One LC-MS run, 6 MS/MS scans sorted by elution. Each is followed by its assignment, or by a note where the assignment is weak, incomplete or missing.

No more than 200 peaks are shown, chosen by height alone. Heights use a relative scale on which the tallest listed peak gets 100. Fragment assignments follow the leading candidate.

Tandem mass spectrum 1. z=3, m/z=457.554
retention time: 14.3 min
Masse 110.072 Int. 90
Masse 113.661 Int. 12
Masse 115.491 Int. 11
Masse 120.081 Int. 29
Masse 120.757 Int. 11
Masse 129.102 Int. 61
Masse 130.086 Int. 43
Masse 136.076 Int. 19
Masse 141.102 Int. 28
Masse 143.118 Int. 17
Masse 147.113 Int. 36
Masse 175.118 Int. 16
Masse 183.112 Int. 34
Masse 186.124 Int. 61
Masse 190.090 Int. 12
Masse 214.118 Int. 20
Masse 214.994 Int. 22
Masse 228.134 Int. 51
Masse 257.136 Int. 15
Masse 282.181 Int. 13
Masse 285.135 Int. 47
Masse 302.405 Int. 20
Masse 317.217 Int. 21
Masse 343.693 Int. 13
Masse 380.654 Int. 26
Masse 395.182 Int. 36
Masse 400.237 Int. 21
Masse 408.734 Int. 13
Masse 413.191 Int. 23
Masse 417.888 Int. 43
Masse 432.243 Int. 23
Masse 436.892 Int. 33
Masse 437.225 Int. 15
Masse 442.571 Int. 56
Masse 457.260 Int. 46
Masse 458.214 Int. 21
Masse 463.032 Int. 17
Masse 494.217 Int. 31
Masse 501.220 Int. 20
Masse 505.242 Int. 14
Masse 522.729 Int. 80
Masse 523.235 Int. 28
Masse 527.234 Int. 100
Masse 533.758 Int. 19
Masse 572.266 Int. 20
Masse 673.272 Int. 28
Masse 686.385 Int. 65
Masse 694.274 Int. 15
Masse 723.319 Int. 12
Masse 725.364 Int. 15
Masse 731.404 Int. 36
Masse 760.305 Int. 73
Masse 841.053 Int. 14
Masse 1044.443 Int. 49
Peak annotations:
147.113  y1 +K
501.220  y3 +H[Carbamidomethyl]C[Carbamidomethyl]
673.272  y5 +GD
760.305  y6 +S
380.654  y6^2+
494.217  y9^2+ +GGL
1044.443  y10 +G
522.729  y10^2+
572.266  y11^2+ +V
228.134  b2 +IN
129.102  y1-H2O
130.086  y1-NH3
214.118  int(VGG)
110.072  H immonium
523.235  y10^2+ 13C
Peptide matches: {"INVGGGLSGDH[Carbamidomethyl]C[Carbamidomethyl]K": 0.75}

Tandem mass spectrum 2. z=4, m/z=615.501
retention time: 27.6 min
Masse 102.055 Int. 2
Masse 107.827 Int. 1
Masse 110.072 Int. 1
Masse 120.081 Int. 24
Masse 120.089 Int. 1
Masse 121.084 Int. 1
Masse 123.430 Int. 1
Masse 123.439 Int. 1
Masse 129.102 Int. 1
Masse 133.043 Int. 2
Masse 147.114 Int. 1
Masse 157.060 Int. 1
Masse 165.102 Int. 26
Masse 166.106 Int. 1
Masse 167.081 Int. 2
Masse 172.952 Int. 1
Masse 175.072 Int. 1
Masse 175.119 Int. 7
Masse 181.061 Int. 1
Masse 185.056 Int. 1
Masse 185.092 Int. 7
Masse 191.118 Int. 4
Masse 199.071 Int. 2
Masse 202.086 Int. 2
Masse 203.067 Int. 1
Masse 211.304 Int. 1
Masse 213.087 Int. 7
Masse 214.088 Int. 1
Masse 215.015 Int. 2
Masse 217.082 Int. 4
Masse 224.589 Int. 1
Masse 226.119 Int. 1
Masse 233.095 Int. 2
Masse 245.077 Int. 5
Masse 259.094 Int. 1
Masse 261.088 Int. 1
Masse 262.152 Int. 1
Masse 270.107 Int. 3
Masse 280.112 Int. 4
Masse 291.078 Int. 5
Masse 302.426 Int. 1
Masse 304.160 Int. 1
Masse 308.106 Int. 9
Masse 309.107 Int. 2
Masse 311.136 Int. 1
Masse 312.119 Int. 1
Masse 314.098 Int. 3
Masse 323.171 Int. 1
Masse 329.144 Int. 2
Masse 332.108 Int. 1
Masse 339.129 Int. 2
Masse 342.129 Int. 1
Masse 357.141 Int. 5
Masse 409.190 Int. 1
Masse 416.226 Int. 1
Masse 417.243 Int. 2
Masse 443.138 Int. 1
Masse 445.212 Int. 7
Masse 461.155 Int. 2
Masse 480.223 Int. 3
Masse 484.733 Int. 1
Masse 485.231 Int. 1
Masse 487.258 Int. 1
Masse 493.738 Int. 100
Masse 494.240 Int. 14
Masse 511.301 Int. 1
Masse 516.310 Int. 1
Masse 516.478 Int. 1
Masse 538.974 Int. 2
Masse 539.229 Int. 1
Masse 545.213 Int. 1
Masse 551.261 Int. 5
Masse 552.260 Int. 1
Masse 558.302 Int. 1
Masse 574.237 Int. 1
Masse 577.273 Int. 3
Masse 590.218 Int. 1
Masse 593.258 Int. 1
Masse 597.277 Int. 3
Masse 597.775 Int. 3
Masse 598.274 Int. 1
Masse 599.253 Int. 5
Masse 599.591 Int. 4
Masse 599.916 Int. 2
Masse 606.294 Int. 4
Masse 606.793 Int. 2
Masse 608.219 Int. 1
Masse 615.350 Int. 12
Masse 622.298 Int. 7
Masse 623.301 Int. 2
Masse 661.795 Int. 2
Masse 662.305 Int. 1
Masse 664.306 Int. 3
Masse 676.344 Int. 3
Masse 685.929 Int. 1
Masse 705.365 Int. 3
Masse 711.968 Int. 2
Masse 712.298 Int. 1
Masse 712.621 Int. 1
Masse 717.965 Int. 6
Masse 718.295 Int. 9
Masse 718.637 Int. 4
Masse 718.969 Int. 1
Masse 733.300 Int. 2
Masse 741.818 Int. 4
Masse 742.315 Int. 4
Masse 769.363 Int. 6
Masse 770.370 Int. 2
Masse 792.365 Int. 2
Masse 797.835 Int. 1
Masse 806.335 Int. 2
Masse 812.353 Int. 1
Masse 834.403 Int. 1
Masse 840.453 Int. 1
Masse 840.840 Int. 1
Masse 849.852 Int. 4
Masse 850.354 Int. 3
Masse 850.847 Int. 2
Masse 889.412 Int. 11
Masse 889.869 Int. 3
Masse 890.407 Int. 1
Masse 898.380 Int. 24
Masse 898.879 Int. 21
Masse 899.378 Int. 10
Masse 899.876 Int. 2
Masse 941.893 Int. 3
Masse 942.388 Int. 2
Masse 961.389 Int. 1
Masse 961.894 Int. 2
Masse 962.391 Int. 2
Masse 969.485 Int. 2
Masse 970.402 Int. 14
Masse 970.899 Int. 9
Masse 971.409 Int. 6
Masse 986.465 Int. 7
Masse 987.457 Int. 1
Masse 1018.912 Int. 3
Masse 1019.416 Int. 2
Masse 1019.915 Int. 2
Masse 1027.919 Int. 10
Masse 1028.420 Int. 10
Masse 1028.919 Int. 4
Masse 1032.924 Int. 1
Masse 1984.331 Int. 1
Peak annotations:
175.119  y1 +R
304.160  y2 +E
417.243  y3 +L
516.310  y4 +V
676.344  y5 +C[Carbamidomethyl]
661.795  y10^2+
741.818  y11^2+ +C[Carbamidomethyl]
806.335  y12^2+ +E
849.852  y13^2+ +S
898.380  y14^2+ +P
599.253  y14^3+
941.893  y15^2+ +S
970.402  y16^2+ +G
1027.919  y17^2+ +D
717.965  y18^3+ +P
308.106  b2 +FC[Carbamidomethyl]
733.300  y11-NH3^2+
840.840  y13-H2O^2+
889.869  y14-NH3^2+
961.389  y16-H2O^2+
1018.912  y17-H2O^2+
280.112  a2
270.107  int(PDG)
329.144  int(GSPS)
357.141  int(PDGS)
102.055  E immonium
110.072  H immonium
120.081  F immonium
133.043  C(cam) immonium
121.084  F immonium 13C
309.107  b2 13C
599.591  y14^3+ 13C
718.295  y18^3+ 13C
742.315  y11^2+ 13C
850.354  y13^2+ 13C
898.879  y14^2+ 13C
899.378  y14^2+ 13C2
899.876  y14^2+ 13C3
942.388  y15^2+ 13C
961.894  y16-H2O^2+ 13C
962.391  y16-H2O^2+ 13C2
970.899  y16^2+ 13C
971.409  y16^2+ 13C2
1019.416  y17-H2O^2+ 13C
1019.915  y17-H2O^2+ 13C2
1028.420  y17^2+ 13C
1028.919  y17^2+ 13C2
Peptide matches: {"FC[Carbamidomethyl]PDGSPSEC[Carbamidomethyl]HEH[Carbamidomethyl]ADC[Carbamidomethyl]VLER": 0.40, "FC[Carbamidomethyl]PDGSPSEC[Carbamidomethyl]H[Carbamidomethyl]EHADC[Carbamidomethyl]VLER": 0.20, "FC[Carbamidomethyl]PDGSPSEC[Carbamidomethyl]HE[Carbamidomethyl]HADC[Carbamidomethyl]VLER": 0.05, "FC[Carbamidomethyl]PDGSPSEC[Carbamidomethyl]HEHAD[Carbamidomethyl]C[Carbamidomethyl]VLER": 0.05}

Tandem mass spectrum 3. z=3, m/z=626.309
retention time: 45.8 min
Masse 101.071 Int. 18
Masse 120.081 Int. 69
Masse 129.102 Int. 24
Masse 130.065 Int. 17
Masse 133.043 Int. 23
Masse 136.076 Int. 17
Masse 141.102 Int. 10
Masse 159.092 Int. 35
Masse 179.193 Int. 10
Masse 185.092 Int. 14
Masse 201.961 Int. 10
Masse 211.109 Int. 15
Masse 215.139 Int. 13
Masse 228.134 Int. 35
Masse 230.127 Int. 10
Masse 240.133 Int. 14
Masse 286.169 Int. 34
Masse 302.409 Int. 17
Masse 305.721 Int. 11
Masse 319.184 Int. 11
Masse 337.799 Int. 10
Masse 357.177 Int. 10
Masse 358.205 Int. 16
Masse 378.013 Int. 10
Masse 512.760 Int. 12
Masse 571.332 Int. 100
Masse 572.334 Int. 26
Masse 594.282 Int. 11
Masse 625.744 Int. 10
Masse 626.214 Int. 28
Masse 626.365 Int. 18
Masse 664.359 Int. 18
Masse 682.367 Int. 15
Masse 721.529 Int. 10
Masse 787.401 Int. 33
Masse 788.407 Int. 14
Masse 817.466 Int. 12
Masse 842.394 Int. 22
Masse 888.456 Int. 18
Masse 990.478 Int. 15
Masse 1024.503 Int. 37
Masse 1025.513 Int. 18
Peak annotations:
571.332  y4
286.169  y4^2+
787.401  y6 +TD
888.456  y7 +T
682.367  b5
842.394  b6 +C[Carbamidomethyl]
240.133  b4-NH3^2+
664.359  b5-H2O
215.139  a2
120.081  F immonium
133.043  C(cam) immonium
159.092  W immonium
572.334  y4 13C
788.407  y6 13C
Peptide matches: {"ELRPWC[Carbamidomethyl]FTTDPNK[Carbamidomethyl]R": 0.35}

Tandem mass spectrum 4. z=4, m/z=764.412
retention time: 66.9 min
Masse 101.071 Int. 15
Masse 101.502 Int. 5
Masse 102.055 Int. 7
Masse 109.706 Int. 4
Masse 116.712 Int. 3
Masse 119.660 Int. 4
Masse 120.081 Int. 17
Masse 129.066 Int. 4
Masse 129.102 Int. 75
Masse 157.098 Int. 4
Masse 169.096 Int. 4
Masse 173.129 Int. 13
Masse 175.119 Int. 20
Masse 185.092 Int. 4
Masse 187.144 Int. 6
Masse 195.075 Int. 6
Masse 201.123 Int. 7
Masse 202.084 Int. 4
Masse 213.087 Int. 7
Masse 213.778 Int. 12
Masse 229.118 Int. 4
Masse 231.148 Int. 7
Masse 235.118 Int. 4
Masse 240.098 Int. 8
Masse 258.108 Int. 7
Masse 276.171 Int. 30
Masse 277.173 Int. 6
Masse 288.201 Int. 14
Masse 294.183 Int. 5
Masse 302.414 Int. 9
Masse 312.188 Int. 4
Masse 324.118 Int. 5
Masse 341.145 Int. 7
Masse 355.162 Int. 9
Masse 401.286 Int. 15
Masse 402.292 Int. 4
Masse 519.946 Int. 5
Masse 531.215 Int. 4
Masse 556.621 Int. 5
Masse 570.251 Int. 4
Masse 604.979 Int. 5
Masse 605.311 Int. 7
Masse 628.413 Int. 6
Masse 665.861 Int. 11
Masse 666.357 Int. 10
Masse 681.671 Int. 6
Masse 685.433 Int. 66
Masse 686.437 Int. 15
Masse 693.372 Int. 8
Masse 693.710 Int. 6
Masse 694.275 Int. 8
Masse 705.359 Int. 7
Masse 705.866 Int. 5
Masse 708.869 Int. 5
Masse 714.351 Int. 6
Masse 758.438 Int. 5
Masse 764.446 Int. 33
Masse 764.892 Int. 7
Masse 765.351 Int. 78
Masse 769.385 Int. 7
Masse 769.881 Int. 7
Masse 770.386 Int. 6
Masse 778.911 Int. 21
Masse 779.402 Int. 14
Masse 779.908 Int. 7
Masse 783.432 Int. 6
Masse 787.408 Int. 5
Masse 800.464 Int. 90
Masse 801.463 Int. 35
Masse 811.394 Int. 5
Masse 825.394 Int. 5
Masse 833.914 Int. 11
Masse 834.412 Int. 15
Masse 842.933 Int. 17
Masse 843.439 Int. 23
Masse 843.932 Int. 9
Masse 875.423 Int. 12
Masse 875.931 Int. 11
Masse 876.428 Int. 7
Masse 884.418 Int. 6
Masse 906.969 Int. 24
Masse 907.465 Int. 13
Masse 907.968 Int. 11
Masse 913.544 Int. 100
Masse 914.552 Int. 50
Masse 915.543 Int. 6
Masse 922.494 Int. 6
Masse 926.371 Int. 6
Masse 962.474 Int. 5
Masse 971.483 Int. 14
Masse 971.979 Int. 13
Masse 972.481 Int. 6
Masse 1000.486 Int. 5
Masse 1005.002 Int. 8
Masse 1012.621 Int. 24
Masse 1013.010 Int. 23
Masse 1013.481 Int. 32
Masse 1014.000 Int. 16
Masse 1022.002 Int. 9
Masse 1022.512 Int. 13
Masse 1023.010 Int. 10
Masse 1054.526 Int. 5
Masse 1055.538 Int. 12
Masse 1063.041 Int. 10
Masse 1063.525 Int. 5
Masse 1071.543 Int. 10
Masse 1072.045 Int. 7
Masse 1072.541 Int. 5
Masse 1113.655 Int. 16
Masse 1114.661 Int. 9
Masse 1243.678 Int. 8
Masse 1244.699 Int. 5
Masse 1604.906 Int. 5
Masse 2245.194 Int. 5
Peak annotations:
175.119  y1 +R
288.201  y2 +I
401.286  y3 +I
628.413  y5 +NL
685.433  y6 +G
800.464  y7 +D
913.544  y8 +L
1012.621  y9 +V
1113.655  y10 +T
276.171  b2 +FK
294.183  b5^2+ +PTL
1243.678  b10
665.861  b11^2+ +S
778.911  b13^2+ +PE
842.933  b14^2+ +Q
906.969  b15^2+ +Q
604.979  b15^3+
971.483  b16^2+ +E
1022.002  b17^2+ +T
681.671  b17^3+
1071.543  b18^2+ +V
783.432  y7-NH3
833.914  b14-H2O^2+
834.412  b14-NH3^2+
962.474  b16-H2O^2+
1013.010  b17-H2O^2+
1013.481  b17-NH3^2+
1063.041  b18-NH3^2+
157.098  int(SP-CO)
173.129  int(LS-CO)
185.092  int(SP)
201.123  int(LS)
229.118  int(LD)
240.098  int(EQ-H2O)
258.108  int(EQ)
355.162  int(PEQ)
101.071  Q immonium
102.055  E immonium
120.081  F immonium
277.173  b2 13C
402.292  y3 13C
605.311  b15^3+ 13C
666.357  b11^2+ 13C
686.437  y6 13C
801.463  y7 13C
843.439  b14^2+ 13C
907.465  b15^2+ 13C
907.968  b15^2+ 13C2
914.552  y8 13C
971.979  b16^2+ 13C
972.481  b16^2+ 13C2
1022.512  b17^2+ 13C
1023.010  b17^2+ 13C2
1072.045  b18^2+ 13C
1072.541  b18^2+ 13C2
1114.661  y10 13C
Peptide matches: {"FKPTLSQQQK[Carbamidomethyl]SPEQQETVLDGNLIIR": 0.65}

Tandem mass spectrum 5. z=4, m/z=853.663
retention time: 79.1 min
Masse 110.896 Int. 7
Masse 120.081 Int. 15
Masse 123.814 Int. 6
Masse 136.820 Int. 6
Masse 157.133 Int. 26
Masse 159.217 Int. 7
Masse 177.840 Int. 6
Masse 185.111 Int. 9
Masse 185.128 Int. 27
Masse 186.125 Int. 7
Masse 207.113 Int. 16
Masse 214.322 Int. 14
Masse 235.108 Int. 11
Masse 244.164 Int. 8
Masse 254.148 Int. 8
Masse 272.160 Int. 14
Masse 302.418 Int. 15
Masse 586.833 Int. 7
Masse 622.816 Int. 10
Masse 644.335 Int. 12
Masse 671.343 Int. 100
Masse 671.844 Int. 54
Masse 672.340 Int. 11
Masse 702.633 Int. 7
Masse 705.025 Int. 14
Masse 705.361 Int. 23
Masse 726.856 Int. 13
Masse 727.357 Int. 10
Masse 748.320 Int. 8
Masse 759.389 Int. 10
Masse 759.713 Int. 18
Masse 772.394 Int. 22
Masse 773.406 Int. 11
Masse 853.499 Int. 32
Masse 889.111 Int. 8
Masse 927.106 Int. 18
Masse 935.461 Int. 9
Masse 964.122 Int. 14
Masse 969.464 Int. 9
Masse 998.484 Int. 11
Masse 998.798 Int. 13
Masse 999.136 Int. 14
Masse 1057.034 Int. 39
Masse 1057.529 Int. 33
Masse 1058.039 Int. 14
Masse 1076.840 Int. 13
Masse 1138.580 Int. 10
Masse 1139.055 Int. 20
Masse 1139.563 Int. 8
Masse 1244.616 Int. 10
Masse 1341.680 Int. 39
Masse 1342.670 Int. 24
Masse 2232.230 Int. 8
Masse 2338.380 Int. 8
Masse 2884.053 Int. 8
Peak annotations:
748.320  y6
1244.616  y10
622.816  y10^2+
1341.680  y11 +P
671.343  y11^2+
1057.034  y18^2+
705.025  y18^3+
1138.580  y19^2+ +Y
759.389  y19^3+
969.464  y24^3+
998.484  y25^3+ +S
185.128  b2 +IA
272.160  b3 +S
726.856  y12-NH3^2+
254.148  b3-H2O
157.133  a2
244.164  a3
186.125  int(GK)
207.113  int(SF-CO)
235.108  int(SF)
120.081  F immonium
671.844  y11^2+ 13C
672.340  y11^2+ 13C2
705.361  y18^3+ 13C
727.357  y12-NH3^2+ 13C
1057.529  y18^2+ 13C
1058.039  y18^2+ 13C2
Peptide matches: {"IASFSQNC[Carbamidomethyl]DIYPGKDFVQPPTK[Carbamidomethyl]IC[Carbamidomethyl]VGC[Carbamidomethyl]PR": 0.35}

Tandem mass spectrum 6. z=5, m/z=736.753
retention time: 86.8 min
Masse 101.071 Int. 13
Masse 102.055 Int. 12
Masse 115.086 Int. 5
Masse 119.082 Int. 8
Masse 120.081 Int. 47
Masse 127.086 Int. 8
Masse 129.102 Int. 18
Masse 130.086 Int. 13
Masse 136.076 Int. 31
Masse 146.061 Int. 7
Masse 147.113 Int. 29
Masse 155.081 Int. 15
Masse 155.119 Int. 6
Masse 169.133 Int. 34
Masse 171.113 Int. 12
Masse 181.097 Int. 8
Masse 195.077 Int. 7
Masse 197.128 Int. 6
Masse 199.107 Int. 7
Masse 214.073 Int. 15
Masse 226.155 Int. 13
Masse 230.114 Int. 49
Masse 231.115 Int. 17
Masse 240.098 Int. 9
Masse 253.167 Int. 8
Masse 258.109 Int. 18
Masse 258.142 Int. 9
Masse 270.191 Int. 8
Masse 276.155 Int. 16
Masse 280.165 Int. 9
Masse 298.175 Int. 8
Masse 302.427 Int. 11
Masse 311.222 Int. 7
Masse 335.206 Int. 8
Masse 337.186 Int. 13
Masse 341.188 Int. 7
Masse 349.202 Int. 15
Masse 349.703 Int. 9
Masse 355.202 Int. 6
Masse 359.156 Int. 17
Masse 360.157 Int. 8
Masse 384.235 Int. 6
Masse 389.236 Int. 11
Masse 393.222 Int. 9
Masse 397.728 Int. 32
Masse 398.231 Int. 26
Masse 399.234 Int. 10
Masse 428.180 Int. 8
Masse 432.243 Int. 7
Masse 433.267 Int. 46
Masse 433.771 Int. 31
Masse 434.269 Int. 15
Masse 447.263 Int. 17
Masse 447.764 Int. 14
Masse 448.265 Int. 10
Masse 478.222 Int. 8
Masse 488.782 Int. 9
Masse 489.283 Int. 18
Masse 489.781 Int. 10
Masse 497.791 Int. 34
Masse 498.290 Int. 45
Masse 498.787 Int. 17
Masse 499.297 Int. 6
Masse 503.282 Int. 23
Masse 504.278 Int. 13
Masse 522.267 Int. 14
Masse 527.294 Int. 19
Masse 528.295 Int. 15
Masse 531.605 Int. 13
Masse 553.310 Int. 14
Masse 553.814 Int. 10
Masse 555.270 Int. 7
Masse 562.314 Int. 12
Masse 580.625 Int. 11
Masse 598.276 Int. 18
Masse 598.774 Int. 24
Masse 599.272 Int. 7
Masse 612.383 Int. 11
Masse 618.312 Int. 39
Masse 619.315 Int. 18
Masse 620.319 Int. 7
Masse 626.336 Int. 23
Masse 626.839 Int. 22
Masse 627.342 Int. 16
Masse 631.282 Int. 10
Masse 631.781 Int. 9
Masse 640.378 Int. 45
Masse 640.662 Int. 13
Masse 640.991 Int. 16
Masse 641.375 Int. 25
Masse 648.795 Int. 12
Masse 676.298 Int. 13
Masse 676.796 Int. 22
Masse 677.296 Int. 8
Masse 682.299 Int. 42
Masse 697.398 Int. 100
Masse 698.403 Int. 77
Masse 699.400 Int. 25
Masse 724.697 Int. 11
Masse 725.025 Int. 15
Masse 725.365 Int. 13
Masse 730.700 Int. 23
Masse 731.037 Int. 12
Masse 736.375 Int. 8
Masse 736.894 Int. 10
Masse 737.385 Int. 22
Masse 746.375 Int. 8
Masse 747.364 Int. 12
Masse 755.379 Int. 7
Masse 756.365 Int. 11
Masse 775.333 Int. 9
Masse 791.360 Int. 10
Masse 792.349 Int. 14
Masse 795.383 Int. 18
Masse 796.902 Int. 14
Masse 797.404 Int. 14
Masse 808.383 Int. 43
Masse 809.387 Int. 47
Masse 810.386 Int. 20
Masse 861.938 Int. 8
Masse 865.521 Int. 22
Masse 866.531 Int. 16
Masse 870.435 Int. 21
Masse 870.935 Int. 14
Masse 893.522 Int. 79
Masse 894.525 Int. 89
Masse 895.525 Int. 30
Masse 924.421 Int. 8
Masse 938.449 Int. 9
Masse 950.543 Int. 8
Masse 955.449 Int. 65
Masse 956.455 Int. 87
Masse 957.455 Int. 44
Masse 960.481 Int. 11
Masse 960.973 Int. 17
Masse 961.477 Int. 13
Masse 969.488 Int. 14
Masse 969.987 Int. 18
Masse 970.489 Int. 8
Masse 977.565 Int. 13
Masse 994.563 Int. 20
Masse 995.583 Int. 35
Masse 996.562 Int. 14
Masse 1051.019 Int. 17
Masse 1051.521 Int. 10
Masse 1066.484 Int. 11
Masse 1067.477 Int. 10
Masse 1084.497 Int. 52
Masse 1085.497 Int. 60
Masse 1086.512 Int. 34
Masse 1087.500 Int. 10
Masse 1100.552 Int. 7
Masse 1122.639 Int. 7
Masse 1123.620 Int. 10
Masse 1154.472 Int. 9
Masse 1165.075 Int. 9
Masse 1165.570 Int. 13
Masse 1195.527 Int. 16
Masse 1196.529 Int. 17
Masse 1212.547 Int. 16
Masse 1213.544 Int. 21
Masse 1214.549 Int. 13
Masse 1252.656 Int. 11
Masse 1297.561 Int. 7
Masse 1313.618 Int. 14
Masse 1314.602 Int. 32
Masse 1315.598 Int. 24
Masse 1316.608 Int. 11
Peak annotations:
393.222  y3 +AFR
522.267  y4 +E
682.299  y5 +C[Carbamidomethyl]
795.383  y6 +I
924.421  y7 +E
676.298  y11^2+
796.902  b13^2+
531.605  b13^3+
870.435  b14^2+ +F
580.625  b14^3+
969.488  b16^2+ +PT
1051.019  b17^2+ +Y
1100.552  b18^2+ +V
1165.075  b19^2+ +E
1212.547  y20-H2O^2+
960.481  b16-H2O^2+
960.973  b16-NH3^2+
101.071  Q immonium
102.055  E immonium
120.081  F immonium
136.076  Y immonium
797.404  b13^2+ 13C
870.935  b14^2+ 13C
961.477  b16-NH3^2+ 13C
969.987  b16^2+ 13C
970.489  b16^2+ 13C2
1051.521  b17^2+ 13C
1165.570  b19^2+ 13C
Peptide matches: {"KLC[Carbamidomethyl]MAALK[Carbamidomethyl]HQPQEFPTYVEPTNDEIC[Carbamidomethyl]EAFR": 0.15, "KLC[Carbamidomethyl]MAALKH[Carbamidomethyl]QPQEFPTYVEPTNDEIC[Carbamidomethyl]EAFR": 0.10}

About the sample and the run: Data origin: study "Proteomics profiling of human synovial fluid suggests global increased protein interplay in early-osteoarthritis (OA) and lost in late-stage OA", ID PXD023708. The sample comes from Homo sapiens. The study profiles the synovial fluid proteome of patients with late-stage knee osteoarthritis (arthroplasty), early knee osteoarthritis (arthroscopy for degenerative meniscal tear) and deceased controls without knee osteoarthritis. It examines differential expression and protein co-expression across the groups. Samples were measured mainly by data-independent acquisition, with some data-dependent runs. Recorded for this sample: material: synovial fluid; clinical group: knee osteoarthritis. Digest: trypsin. Fragmentation was carried out by HCD, with Q Exactive HF-X as the instrument.